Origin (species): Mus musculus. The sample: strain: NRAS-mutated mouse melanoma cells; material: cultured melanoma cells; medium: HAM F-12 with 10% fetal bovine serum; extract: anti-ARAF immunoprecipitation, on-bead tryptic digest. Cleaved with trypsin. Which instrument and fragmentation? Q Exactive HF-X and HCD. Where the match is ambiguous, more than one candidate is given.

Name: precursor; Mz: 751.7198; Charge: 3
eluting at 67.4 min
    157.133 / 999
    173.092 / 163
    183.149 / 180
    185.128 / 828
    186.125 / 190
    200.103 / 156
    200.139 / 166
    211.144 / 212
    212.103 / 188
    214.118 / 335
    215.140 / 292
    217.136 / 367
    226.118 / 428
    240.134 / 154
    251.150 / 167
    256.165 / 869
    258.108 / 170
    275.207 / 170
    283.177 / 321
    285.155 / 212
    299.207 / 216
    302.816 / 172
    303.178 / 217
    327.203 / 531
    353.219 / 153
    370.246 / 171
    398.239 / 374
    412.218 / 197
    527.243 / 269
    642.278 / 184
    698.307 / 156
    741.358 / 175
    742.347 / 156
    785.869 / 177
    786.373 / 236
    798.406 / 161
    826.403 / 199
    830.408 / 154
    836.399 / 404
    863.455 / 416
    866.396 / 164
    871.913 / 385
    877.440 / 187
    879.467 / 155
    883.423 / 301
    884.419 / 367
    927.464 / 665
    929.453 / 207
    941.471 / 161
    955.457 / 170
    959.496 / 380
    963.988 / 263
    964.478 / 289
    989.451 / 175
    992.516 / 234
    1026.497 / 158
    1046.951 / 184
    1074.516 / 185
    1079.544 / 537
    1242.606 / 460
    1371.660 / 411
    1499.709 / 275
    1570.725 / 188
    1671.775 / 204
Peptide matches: {"ALAAALATAQEYSEISMEQKK": "99%"}
PTMs: none; Elemental formula: C97H161N25O34S; Precursor error: +0.8 ppm; Cleavages seen: 14 of 20; Taxon: Mus musculus; Residues whose order the peaks leave open: A1-L2, I15-Q19
Assignments:
    157.133 / 999 [a2]
    173.092 / 163 [internal-AT]
    183.149 / 180 [?]
    185.128 / 828 [b2]
    186.125 / 190 [?]
    200.103 / 156 [internal-AQ]
    200.139 / 166 [?]
    211.144 / 212 [?]
    212.103 / 188 [?]
    214.118 / 335 [internal-AAA]
    215.140 / 292 [?]
    217.136 / 367 [?]
    226.118 / 428 [?]
    240.134 / 154 [?]
    251.150 / 167 [?]
    256.165 / 869 [b3]
    258.108 / 170 [internal-QE]
    275.207 / 170 [y2]
    283.177 / 321 [?]
    285.155 / 212 [?]
    299.207 / 216 [a4]
    302.816 / 172 [?]
    303.178 / 217 [?]
    327.203 / 531 [b4]
    353.219 / 153 [?]
    370.246 / 171 [a5]
    398.239 / 374 [b5]
    412.218 / 197 [?]
    527.243 / 269 [?]
    642.278 / 184 [?]
    698.307 / 156 [?]
    741.358 / 175 [y12-H2O 2+]
    742.347 / 156 [?]
    785.869 / 177 [y13 2+]
    786.373 / 236 [y13 2+ isotope]
    798.406 / 161 [?]
    826.403 / 199 [?]
    830.408 / 154 [?]
    836.399 / 404 [y14 2+]
    863.455 / 416 [y7]
    866.396 / 164 [?]
    871.913 / 385 [y15 2+]
    877.440 / 187 [?]
    879.467 / 155 [?]
    883.423 / 301 [?]
    884.419 / 367 [?]
    927.464 / 665 [?]
    929.453 / 207 [?]
    941.471 / 161 [?]
    955.457 / 170 [y17-NH3 2+]
    959.496 / 380 [?]
    963.988 / 263 [y17 2+]
    964.478 / 289 [?]
    989.451 / 175 [?]
    992.516 / 234 [y8]
    1026.497 / 158 [y19-NH3 2+]
    1046.951 / 184 [?]
    1074.516 / 185 [?]
    1079.544 / 537 [y9]
    1242.606 / 460 [y10]
    1371.660 / 411 [y11]
    1499.709 / 275 [y12]
    1570.725 / 188 [y13]
    1671.775 / 204 [y14]